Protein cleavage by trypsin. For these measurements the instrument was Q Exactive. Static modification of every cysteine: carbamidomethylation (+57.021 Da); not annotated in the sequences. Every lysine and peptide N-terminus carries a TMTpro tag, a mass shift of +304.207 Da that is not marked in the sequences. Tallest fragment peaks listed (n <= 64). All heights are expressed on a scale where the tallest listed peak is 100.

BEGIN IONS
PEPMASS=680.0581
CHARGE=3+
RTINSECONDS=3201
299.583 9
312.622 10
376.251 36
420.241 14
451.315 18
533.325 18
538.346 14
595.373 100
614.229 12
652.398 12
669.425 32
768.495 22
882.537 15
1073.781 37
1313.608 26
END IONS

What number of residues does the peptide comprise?
15 residues in total.

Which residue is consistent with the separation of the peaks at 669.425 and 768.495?
They sit 99.070 apart, and that matches valine (V) (residue mass 99.068).

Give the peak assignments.
y(1)+ +K = 451.315, y(2)+ +S = 538.346, y(3)+ +G = 595.373, b(1)+ +A = 376.251, b(4)+ +PPV = 669.425, b(5)+ +V = 768.495, b(7)+ +GG = 882.537

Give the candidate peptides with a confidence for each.
  APPVVGGFNSNVGSK	99%

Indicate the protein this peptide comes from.
D-glucuronyl C5-epimerase (GLCE, O94923), residues 84 to 98.

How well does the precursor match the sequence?
That is an error of +1.0 ppm, since the calculated m/z is 680.0574.

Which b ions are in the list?
b1, b4, b5 and b7.